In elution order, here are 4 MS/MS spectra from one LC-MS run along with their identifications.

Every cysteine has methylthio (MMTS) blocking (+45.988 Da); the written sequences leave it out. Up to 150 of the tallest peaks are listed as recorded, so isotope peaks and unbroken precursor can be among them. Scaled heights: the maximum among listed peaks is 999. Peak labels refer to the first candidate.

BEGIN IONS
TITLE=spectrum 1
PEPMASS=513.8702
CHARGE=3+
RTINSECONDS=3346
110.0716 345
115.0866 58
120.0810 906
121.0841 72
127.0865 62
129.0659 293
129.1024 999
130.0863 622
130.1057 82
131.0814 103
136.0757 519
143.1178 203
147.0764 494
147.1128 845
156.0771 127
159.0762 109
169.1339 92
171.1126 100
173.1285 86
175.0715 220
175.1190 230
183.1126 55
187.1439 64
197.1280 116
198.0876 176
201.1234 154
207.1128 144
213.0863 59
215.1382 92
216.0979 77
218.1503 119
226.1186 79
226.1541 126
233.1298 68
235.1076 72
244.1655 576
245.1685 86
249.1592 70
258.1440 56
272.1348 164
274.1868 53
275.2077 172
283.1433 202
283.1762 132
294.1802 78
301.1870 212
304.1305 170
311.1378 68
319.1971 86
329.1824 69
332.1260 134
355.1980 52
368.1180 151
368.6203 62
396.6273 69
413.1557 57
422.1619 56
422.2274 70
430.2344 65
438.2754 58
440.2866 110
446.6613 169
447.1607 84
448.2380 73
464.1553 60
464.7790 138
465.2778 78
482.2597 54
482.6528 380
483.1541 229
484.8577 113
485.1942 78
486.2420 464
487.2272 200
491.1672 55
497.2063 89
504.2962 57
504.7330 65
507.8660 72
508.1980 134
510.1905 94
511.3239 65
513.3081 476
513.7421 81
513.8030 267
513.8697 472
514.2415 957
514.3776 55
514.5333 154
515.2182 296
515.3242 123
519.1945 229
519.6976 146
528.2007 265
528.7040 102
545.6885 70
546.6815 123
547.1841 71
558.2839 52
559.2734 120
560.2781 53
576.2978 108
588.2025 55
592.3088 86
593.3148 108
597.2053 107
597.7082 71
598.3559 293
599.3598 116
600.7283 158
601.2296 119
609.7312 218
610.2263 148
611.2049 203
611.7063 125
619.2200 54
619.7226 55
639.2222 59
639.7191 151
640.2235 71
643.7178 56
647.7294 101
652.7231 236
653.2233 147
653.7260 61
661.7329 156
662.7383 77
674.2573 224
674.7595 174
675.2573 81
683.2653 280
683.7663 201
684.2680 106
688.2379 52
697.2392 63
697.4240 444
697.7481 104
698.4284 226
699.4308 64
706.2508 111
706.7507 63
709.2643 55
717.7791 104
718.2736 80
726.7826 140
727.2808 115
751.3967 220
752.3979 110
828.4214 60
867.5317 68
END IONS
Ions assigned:
| m/z | ion |
|---|---|
| 129.1024 | y1-H2O |
| 120.0810 | immonium F |
| 147.1128 | y1 |
| 130.0863 | y1-NH3 |
| 136.0757 | immonium Y |
| 147.0764 | a2 |
| 513.8697 | prec^3+ |
| 683.2653 | y12^2+ |
| 528.2007 | y10^2+ |
| 519.1945 | y10-H2O^2+ |
| 674.2573 | y12-H2O^2+ |
| 175.0715 | b2 |
| 609.7312 | y11^2+ |
| 301.1870 | y3-H2O |
| 683.7663 | y12^2+ M+1 |
| 674.7595 | y12-H2O^2+ M+1 |
| 304.1305 | b3-H2O |
| 600.7283 | y11-H2O^2+ |
| 201.1234 | y2-NH3 |
| 519.6976 | y10-H2O^2+ M+1 |
| 726.7826 | y13^2+ |
| 508.1980 | prec-NH3^3+ |
| 559.2734 | y5-NH3 |
| 601.2296 | y11-H2O^2+ M+1 |
| 218.1503 | y2 |
| 727.2808 | y13^2+ M+1 |
| 484.8577 | y13^3+ |
| 576.2978 | y5 |
| 684.2680 | y12^2+ M+2 |
| 717.7791 | y13-H2O^2+ |
| 528.7040 | y10^2+ M+1 |
| 319.1971 | y3 |
| 130.1057 | y1-H2O M+1 |
| 675.2573 | y12-H2O^2+ M+2 |
| 485.1942 | y13^3+ M+1 |
| 448.2380 | y4 |
| 507.8660 | prec-H2O^3+ |
| 121.0841 | immonium F M+1 |
| 430.2344 | y4-H2O |
| 560.2781 | y5-NH3 M+1 |
| 558.2839 | y5-H2O |
Possible sequences:
#1 SSFYPDGGDQETAK with a potassium ion in place of a proton (+37.956 Da); the site is not settled	90%

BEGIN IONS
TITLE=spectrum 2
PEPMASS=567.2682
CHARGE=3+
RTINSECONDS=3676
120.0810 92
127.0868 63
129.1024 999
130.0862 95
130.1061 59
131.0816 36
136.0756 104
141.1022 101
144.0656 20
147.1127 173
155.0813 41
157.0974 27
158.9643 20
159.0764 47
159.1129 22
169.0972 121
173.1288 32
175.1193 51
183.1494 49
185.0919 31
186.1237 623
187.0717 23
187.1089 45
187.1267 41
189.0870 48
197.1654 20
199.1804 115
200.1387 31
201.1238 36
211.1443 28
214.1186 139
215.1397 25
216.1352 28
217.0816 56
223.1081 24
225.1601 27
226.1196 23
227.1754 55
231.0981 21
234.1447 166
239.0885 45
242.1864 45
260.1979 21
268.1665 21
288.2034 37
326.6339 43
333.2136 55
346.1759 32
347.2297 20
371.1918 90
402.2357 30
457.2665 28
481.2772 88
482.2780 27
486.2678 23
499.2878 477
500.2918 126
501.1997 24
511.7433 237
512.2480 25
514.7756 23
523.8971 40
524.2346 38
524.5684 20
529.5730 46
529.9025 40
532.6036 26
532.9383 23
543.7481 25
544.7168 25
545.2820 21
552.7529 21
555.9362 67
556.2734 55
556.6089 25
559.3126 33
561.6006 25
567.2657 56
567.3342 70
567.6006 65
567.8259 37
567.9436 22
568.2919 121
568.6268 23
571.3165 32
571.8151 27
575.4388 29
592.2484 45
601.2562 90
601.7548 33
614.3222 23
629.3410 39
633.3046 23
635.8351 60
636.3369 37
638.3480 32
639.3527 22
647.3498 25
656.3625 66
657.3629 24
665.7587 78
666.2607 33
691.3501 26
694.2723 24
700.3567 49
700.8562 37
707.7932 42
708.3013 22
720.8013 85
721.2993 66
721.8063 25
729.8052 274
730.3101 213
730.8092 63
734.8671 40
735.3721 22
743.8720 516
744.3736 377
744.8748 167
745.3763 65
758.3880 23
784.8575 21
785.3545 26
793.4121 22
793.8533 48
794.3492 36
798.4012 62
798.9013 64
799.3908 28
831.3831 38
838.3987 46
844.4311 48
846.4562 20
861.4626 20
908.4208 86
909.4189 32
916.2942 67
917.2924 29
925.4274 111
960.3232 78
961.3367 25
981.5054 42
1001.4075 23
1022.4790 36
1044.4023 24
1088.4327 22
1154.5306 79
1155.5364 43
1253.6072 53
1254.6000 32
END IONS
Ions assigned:
| m/z | ion |
|---|---|
| 129.1024 | y1-H2O |
| 499.2878 | b5 |
| 729.8052 | y14^2+ |
| 730.3101 | y14^2+ M+1 |
| 147.1127 | y1 |
| 500.2918 | b5 M+1 |
| 141.1022 | b3-H2O^2+ |
| 130.0862 | y1-NH3 |
| 120.0810 | immonium F |
| 601.2562 | b11^2+ |
| 481.2772 | b5-H2O |
| 720.8013 | y14-H2O^2+ |
| 721.2993 | y14-H2O^2+ M+1 |
| 567.6006 | prec^3+ M+1 |
| 730.8092 | y14^2+ M+2 |
| 130.1061 | y1-H2O M+1 |
| 567.2657 | prec^3+ |
| 793.8533 | y15^2+ |
| 529.5730 | y15^3+ |
| 592.2484 | b11-H2O^2+ |
| 242.1864 | b2 |
| 529.9025 | y15^3+ M+1 |
| 794.3492 | y15^2+ M+1 |
| 201.1238 | y2-NH3 |
| 601.7548 | b11^2+ M+1 |
| 200.1387 | y2-H2O |
| 402.2357 | y4 |
| 482.2780 | b5-H2O M+1 |
| 225.1601 | b2-NH3 |
| 785.3545 | y15-NH3^2+ |
| 543.7481 | b10^2+ |
| 721.8063 | y14-H2O^2+ M+2 |
| 561.6006 | prec-NH3^3+ |
| 501.1997 | y9^2+ |
| 1001.4075 | y9 |
| 614.3222 | y6 |
| 784.8575 | y15-H2O^2+ |
Possible sequences:
#1 LKGEATVSFDDPPSAK plus a potassium ion in place of a proton (+37.956 Da), site not determined	90%

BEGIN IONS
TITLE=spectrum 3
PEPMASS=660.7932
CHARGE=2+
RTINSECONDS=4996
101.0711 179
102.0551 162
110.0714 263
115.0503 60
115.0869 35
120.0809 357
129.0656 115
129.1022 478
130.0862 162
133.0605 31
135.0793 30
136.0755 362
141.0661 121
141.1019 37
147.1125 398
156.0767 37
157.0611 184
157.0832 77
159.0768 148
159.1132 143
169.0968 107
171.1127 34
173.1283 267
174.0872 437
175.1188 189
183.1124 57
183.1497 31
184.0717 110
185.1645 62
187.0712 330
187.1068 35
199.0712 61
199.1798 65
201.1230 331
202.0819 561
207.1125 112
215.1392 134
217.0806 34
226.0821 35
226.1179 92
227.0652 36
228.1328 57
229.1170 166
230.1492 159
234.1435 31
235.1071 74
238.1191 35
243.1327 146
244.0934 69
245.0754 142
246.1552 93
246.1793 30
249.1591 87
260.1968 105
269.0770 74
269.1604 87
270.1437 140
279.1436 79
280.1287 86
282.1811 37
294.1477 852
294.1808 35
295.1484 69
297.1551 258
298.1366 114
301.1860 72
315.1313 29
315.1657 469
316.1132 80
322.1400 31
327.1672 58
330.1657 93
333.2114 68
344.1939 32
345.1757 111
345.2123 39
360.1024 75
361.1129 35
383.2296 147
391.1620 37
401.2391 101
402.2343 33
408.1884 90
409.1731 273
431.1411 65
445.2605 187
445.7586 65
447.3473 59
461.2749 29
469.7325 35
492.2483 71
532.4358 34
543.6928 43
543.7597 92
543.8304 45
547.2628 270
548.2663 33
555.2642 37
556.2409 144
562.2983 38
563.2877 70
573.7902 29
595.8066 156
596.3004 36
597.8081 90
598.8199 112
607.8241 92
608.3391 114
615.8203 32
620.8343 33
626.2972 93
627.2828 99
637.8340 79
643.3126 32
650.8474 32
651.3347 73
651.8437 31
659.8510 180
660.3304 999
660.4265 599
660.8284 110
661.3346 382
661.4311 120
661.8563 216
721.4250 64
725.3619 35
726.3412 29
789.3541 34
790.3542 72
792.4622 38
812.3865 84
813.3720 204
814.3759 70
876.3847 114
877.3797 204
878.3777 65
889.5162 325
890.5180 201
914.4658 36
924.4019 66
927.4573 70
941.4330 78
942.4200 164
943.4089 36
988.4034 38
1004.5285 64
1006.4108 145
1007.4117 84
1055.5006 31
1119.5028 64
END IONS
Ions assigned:
| m/z | ion |
|---|---|
| 294.1477 | y2 |
| 202.0819 | b2 |
| 129.1022 | y1-H2O |
| 315.1657 | b3 |
| 174.0872 | a2 |
| 147.1125 | y1 |
| 136.0755 | immonium Y |
| 120.0809 | immonium F |
| 409.1731 | y3 |
| 297.1551 | b3-H2O |
| 813.3720 | y7-CH4SO |
| 877.3797 | y7 |
| 942.4200 | y8-CH4SO |
| 102.0551 | immonium E |
| 130.0862 | y1-NH3 |
| 230.1492 | y2-CH4SO |
| 1006.4108 | y8 |
| 556.2409 | y4 |
| 298.1366 | b3-NH3 |
| 345.1757 | y3-CH4SO |
| 184.0717 | b2-H2O |
| 627.2828 | y5 |
| 330.1657 | int. SLE |
| 1007.4117 | y8 M+1 |
| 790.3542 | y6 |
| 492.2483 | y4-CH4SO |
| 814.3759 | y7-CH4SO M+1 |
| 295.1484 | y2 M+1 |
| 878.3777 | y7 M+1 |
| 1119.5028 | y9 |
| 988.4034 | y8-H2O |
| 391.1620 | y3-H2O |
| 322.1400 | int. SYA |
| 1055.5006 | y9-CH4SO |
| 726.3412 | y6-CH4SO |
Possible sequences:
#1 NSLESYAFN[Deamidated]M[Oxidation]K	98%

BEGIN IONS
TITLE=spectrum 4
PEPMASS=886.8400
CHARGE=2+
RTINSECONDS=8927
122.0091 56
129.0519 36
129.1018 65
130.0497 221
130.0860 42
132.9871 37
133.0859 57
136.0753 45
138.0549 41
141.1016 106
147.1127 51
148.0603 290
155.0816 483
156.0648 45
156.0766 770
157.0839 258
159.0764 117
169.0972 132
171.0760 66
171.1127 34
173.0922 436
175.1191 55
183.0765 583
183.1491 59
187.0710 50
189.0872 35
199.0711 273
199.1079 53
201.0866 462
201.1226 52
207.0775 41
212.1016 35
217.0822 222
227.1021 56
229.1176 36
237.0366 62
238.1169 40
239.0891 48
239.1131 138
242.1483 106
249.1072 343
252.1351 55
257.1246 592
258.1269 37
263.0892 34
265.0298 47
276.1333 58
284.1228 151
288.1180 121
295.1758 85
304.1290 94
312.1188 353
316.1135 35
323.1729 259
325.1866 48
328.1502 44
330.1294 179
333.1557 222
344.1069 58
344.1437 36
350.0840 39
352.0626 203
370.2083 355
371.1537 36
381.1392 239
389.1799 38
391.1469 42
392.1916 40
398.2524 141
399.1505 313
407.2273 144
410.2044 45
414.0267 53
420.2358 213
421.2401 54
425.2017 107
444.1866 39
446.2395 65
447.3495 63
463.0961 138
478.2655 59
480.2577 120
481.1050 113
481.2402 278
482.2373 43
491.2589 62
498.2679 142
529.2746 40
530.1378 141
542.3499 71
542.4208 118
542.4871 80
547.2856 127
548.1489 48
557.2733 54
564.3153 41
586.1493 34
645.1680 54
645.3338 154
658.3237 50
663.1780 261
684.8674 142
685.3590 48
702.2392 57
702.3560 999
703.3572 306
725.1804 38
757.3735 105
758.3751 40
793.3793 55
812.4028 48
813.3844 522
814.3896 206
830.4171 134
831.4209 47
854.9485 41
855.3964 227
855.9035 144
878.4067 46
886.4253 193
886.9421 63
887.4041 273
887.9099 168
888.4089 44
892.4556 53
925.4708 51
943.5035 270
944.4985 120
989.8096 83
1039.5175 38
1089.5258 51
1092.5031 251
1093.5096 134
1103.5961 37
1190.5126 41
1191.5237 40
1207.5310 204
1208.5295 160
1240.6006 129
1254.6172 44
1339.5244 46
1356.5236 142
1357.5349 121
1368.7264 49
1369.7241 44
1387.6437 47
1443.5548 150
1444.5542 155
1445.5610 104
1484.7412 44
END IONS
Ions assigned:
| m/z | ion |
|---|---|
| 702.3560 | y6 |
| 156.0766 | y1 |
| 257.1246 | y2 |
| 183.0765 | b2-H2O |
| 813.3844 | y7-NH3 |
| 201.0866 | b2 |
| 173.0922 | a2 |
| 370.2083 | y3 |
| 312.1188 | b3-H2O |
| 399.1505 | b4-H2O |
| 703.3572 | y6 M+1 |
| 481.2402 | y4-NH3 |
| 199.0711 | int. ES-H2O |
| 943.5035 | y8 |
| 663.1780 | b6-H2O |
| 1092.5031 | y9 |
| 217.0822 | int. ES |
| 333.1557 | int. QGF |
| 814.3896 | y7-NH3 M+1 |
| 1207.5310 | y10 |
| 352.0626 | int. SCD |
| 330.1294 | b3 |
| 1208.5295 | y10 M+1 |
| 1444.5542 | y12 M+1 |
| 645.3338 | y5 |
| 1443.5548 | y12 |
| 498.2679 | y4 |
| 1356.5236 | y11 |
| 239.1131 | y2-H2O |
| 830.4171 | y7 |
| 1093.5096 | y9 M+1 |
| 288.1180 | int. AES |
| 1357.5349 | y11 M+1 |
| 944.4985 | y8 M+1 |
| 480.2577 | y4-H2O |
| 481.1050 | int. ESCD |
| 242.1483 | int. LQ |
| 1445.5610 | y12 M+2 |
| 446.2395 | int. LQGF |
| 237.0366 | int. SC |
| 276.1333 | int. FQ |
| 414.0267 | int. CDC |
| 548.1489 | b5-H2O |
| 812.4028 | y7-H2O |
| 831.4209 | y7 M+1 |
| 265.0298 | int. CD |
| 391.1469 | int. CLQ |
| 1190.5126 | y10-NH3 |
| 1191.5237 | y10-NH3 M+1 |
| 258.1269 | y2 M+1 |
| 189.0872 | int. ES-CO |
| 263.0892 | int. CL |
Possible sequences:
#1 EAESCDCLQGFQLTH	99%

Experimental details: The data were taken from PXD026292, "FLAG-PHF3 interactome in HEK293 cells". The sample comes from Homo sapiens. The sample: strain: HEK293T; material: cells (anti-FLAG immunoprecipitate); time: 48 h after transfection. Protein digestion was performed with trypsin. Peptides were fragmented with HCD and the spectra were recorded on Q Exactive.